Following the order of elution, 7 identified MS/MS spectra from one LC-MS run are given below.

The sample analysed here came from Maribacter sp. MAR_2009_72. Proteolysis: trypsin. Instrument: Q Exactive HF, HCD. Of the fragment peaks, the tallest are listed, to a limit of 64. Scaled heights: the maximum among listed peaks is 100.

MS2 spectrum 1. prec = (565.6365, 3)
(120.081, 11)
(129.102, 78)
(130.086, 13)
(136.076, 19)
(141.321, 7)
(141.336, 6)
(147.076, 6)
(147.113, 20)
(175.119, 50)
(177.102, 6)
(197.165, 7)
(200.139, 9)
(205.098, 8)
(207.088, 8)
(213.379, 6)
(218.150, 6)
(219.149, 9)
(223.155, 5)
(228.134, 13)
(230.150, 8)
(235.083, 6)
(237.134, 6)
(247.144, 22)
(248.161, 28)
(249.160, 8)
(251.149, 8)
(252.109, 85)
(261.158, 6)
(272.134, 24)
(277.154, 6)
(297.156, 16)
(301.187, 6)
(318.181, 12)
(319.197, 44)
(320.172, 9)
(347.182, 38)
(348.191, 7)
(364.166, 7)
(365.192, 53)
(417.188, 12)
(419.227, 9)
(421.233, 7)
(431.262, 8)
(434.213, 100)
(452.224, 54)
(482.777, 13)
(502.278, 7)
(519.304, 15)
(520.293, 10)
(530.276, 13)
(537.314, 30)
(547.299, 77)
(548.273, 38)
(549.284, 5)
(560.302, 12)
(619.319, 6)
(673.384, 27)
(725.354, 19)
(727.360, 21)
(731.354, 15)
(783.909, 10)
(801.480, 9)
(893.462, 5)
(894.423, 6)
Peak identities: 147.113 y1, 431.262 y5, 560.302 y6, 673.384 y7, 801.480 y8, 482.777 y9++, 619.319 y12++, 727.360 y14++, 783.909 y15++, 731.354 b7, 894.423 b8, 725.354 b14++, 129.102 y1-H2O, 130.086 y1-NH3, 136.076 imm. Y
First choice: KLSEGTDYKLEAGGVK (firm, 99%)
Molecular formula: C74H123N19O26
Calculated mass: 1693.8887 Da
Precursor mass error: -0.6 ppm
Explained intensity: 23%
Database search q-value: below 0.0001

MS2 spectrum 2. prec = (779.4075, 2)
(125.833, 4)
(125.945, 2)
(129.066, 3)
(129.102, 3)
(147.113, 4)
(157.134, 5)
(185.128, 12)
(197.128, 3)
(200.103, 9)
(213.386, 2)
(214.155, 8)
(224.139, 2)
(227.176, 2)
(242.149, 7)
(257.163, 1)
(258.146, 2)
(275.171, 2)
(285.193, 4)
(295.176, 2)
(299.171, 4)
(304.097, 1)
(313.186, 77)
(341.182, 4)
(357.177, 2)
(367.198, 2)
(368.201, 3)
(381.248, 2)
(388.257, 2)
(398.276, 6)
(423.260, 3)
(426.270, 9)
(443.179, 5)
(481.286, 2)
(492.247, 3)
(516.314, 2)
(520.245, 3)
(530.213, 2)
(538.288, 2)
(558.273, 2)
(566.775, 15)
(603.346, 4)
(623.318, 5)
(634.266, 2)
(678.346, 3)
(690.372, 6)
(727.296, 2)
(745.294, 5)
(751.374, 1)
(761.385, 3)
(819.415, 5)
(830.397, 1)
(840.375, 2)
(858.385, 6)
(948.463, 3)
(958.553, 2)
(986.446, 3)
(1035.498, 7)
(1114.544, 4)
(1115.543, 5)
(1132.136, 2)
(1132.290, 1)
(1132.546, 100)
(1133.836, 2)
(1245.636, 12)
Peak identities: 147.113 y1, 275.171 y2, 388.257 y3, 516.314 y4, 603.346 y5, 690.372 y6, 819.415 y7, 948.463 y8, 1035.498 y9, 1132.546 y10, 566.775 y10++, 1245.636 y11, 623.318 y11++, 185.128 b2, 313.186 b3, 426.270 b4, 129.102 y1-H2O, 257.163 y2-H2O, 258.146 y2-NH3, 1114.544 y10-H2O, 678.346 y12-H2O++, 295.176 b3-H2O, 157.134 a2, 285.193 a3, 398.276 a4, 200.103 int(AQ), 214.155 int(QL-CO), 242.149 int(QL), 443.179 int(PSEE), 1115.543 y10-H2O isotope
First choice: IAQLPSEESSQIQK (firm, 99%)
Molecular formula: C66H112N18O25
Calculated mass: 1556.8046 Da
Precursor mass error: -2.7 ppm
Explained intensity: 80%
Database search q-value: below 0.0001

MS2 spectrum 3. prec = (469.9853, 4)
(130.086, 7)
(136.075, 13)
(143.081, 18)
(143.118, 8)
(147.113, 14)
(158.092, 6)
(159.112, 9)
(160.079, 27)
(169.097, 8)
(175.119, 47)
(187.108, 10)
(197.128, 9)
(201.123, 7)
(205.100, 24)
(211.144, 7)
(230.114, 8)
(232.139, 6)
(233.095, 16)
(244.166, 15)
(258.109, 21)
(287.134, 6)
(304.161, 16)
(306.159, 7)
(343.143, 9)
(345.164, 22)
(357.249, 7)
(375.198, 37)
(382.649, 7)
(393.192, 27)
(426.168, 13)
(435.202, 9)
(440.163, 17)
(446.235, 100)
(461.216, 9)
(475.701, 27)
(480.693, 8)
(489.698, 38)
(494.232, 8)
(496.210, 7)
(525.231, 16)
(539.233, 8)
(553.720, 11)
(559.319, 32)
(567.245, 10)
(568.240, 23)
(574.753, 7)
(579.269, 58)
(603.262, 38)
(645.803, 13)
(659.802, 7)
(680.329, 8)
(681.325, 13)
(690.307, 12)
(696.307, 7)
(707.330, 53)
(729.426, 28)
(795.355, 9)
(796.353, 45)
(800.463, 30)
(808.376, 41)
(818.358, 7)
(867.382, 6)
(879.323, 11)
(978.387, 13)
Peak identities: 175.119 y1, 304.161 y2, 375.198 y3, 446.235 y4, 559.319 y5, 729.426 y7, 800.463 y8, 978.387 b9, 489.698 b9++, 539.233 b10++, 574.753 b11++, 603.262 b12++, 659.802 b13++, 158.092 y1-NH3, 287.134 y2-NH3, 480.693 b9-H2O++, 187.108 a2, 143.081 int(AA)
First choice: VDDESHGTHVAGIIAAER (firm, 99%)
Molecular formula: C78H125N25O29
Calculated mass: 1875.9075 Da
Precursor mass error: +2.4 ppm
Explained intensity: 39%
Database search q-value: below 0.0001
Probable co-eluting peptide: MTQWSMR/2 at m/z 470.21, with 233.095 b2, 306.159 y2, 393.192 y3, 579.269 y4, 707.330 y5, 808.376 y6

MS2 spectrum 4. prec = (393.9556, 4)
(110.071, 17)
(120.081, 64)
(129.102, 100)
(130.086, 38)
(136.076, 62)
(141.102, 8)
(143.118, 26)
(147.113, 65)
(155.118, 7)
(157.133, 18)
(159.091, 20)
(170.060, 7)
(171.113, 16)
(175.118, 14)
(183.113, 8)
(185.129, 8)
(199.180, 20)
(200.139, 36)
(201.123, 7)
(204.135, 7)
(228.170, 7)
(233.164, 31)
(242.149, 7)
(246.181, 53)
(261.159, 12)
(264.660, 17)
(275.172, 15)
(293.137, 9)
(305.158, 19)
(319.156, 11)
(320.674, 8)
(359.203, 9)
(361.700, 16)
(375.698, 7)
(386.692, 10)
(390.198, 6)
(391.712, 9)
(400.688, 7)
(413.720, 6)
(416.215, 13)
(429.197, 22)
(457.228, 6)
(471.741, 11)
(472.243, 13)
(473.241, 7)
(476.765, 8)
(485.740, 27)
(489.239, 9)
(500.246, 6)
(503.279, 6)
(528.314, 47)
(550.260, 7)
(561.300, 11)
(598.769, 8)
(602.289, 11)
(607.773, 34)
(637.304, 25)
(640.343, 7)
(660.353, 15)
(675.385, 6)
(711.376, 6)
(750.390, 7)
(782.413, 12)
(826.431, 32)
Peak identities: 147.113 y1, 246.181 y2, 660.353 y6, 750.390 b6, 375.698 b6++, 457.228 b7++, 305.158 b7+++, 485.740 b8++, 129.102 y1-H2O, 130.086 y1-NH3, 228.170 y2-H2O, 472.243 y4-H2O, 471.741 y8-H2O++, 199.180 a2, 500.246 int(LDRD), 110.071 imm. H, 136.076 imm. Y
First choice: ILDRDHYGLEDVK (good, 90%)
Molecular formula: C69H109N19O23
Calculated mass: 1571.7944 Da
Precursor mass error: -0.7 ppm
Explained intensity: 41%
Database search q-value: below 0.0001
Probable co-eluting peptide: NIGIAAHIDAGK/3 at m/z 393.89, with 204.135 y2, 275.172 y3, 390.198 y4, 503.279 y5, 640.343 y6, 711.376 y7, 782.413 y8

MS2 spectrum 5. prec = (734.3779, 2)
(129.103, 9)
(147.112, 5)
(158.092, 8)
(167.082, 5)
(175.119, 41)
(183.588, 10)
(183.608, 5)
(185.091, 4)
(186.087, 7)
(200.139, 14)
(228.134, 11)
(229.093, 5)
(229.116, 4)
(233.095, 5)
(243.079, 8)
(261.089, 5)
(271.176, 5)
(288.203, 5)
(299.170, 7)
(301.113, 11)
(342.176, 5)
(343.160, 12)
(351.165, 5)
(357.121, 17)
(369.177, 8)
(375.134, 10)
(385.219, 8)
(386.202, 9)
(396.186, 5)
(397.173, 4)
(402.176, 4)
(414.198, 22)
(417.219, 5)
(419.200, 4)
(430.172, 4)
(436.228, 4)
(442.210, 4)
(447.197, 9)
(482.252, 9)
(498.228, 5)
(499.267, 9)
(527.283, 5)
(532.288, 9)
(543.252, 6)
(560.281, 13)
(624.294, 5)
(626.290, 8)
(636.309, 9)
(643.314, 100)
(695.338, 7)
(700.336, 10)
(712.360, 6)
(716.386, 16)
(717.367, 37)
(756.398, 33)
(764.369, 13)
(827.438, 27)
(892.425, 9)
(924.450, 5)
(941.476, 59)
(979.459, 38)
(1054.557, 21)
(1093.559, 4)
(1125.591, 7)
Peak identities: 175.119 y1, 417.219 y3, 643.314 y5, 756.398 y6, 827.438 y7, 941.476 y8, 1054.557 y9, 1125.591 y10, 229.116 b2, 343.160 b3, 414.198 b4, 527.283 b5, 712.360 b7, 158.092 y1-NH3, 626.290 y5-NH3, 924.450 y8-NH3, 396.186 b4-H2O, 397.173 b4-NH3, 624.294 b6-NH3, 695.338 b7-NH3, 386.202 a4, 186.087 int(NA), 200.139 int(LN-CO), 228.134 int(LN), 299.170 int(NAL), 301.113 int(DNA)
First choice: LDNALNALPENQR (firm, 99%)
Molecular formula: C61H102N20O22
Calculated mass: 1466.7478 Da
Precursor mass error: -4.4 ppm
Explained intensity: 57%
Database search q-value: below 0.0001

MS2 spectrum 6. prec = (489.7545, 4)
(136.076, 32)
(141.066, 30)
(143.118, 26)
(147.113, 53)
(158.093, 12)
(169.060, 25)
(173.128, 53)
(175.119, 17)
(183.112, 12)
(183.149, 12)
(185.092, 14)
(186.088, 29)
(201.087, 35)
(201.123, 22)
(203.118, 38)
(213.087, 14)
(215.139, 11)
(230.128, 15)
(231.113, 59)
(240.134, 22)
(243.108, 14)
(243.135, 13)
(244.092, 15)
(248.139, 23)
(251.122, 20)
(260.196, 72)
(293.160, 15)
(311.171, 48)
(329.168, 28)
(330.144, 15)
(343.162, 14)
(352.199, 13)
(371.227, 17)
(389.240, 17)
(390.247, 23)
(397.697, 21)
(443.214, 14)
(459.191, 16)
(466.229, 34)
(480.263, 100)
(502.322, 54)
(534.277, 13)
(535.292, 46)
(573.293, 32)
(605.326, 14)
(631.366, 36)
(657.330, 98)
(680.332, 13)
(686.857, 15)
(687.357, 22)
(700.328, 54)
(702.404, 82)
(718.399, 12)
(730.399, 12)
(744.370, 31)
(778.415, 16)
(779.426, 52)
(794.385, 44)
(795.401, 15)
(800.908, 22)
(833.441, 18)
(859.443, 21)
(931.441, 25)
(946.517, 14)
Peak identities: 175.119 y1, 657.330 y6, 329.168 y6++, 794.385 y7, 397.697 y7++, 931.441 y8, 466.229 y8++, 573.293 y10++, 686.857 y12++, 744.370 y13++, 800.908 y14++, 534.277 y14+++, 186.088 b2, 243.108 b3, 169.060 b2-NH3, 680.332 b7-H2O, 158.093 a2, 343.162 int(LDN), 352.199 int(TLH), 687.357 y12++ isotope
First choice: ANGILDNLTLHHPNEAAR (firm, 99%)
Molecular formula: C83H134N28O27
Calculated mass: 1954.9973 Da
Precursor mass error: -4.3 ppm
Explained intensity: 29%
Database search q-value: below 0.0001

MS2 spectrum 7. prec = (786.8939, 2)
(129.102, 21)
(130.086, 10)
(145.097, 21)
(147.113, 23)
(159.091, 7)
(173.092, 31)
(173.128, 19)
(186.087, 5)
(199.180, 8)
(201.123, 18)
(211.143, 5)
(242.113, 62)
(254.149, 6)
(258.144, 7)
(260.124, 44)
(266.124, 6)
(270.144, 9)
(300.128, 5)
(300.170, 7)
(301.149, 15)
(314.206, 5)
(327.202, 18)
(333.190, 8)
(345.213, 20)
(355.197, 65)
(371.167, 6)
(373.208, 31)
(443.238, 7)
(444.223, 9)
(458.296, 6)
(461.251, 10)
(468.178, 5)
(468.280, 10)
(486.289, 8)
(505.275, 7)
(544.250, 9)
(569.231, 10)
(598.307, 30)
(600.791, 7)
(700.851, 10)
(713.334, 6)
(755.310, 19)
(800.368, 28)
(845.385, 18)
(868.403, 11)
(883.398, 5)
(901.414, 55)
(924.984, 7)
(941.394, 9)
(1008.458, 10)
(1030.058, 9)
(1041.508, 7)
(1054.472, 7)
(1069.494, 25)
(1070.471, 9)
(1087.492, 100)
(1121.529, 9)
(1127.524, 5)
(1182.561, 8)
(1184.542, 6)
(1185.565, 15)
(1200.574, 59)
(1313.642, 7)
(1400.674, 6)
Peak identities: 147.113 y1, 333.190 y2, 461.251 y3, 598.307 y4, 713.334 y5, 800.368 y6, 901.414 y7, 1087.492 y8, 544.250 y8++, 1200.574 y9, 600.791 y9++, 700.851 y11++, 173.092 b2, 260.124 b3, 373.208 b4, 486.289 b5, 129.102 y1-H2O, 130.086 y1-NH3, 443.238 y3-H2O, 444.223 y3-NH3, 883.398 y7-H2O, 1069.494 y8-H2O, 1070.471 y8-NH3, 1182.561 y9-H2O, 242.113 b3-H2O, 355.197 b4-H2O, 468.280 b5-H2O, 145.097 a2, 345.213 a4, 458.296 a5, 173.128 int(SI-CO), 201.123 int(SI), 266.124 int(HQ), 300.170 int(IW), 314.206 int(SII), 159.091 imm. W
First choice: TASIIWTSDHQWK (firm, 99%)
Molecular formula: C72H105N19O21
Calculated mass: 1571.7732 Da
Precursor mass error: +0.0 ppm
Explained intensity: 76%
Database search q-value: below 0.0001
Probable co-eluting peptide: ANNAIIGGEGNGGIIYPESHYGR/3 at m/z 787.05, with 186.087 b2, 300.128 b3, 371.167 b4, 845.385 y7, 1121.529 y9